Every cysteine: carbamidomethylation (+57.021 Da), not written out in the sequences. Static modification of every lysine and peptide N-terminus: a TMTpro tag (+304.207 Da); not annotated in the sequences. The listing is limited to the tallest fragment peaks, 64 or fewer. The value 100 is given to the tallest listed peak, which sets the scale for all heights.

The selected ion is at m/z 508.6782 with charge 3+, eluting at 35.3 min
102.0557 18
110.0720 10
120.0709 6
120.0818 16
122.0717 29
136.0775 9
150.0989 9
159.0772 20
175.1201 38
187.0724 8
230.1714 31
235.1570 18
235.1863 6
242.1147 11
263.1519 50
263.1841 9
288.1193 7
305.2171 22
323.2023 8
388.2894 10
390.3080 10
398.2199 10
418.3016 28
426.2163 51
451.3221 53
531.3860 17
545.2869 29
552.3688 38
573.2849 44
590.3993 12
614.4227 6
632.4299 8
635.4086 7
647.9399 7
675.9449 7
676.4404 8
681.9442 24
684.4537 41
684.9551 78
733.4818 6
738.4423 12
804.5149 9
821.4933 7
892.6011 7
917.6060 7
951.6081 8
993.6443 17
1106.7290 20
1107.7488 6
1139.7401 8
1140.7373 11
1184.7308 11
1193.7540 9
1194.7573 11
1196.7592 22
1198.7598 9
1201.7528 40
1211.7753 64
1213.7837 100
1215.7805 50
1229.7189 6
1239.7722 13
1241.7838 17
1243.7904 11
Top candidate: LITTALKR
How sure: highly likely, 90%
Alternative assignments: nothing close
Theoretical neutral mass: 1523.0056 Da | Explained intensity: 16% | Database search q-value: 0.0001 | Measured neutral mass: 1523.013 Da
Fragment matches:
175.12 → y1
418.30 → b1
305.22 → intact tag
1106.73 → y7
531.39 → b2
993.64 → y6
590.40 → y2-NH3
390.31 → a1
804.51 → b5
632.43 → b3
892.60 → y5
917.61 → b6
733.48 → b4
614.42 → b3-H2O

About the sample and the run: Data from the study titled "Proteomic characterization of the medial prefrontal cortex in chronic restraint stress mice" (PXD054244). In terms of species, the sample is from Mus musculus. Sample conditions: material: medial prefrontal cortex. Enzyme: trypsin. Acquisition instrument: Orbitrap Fusion Lumos.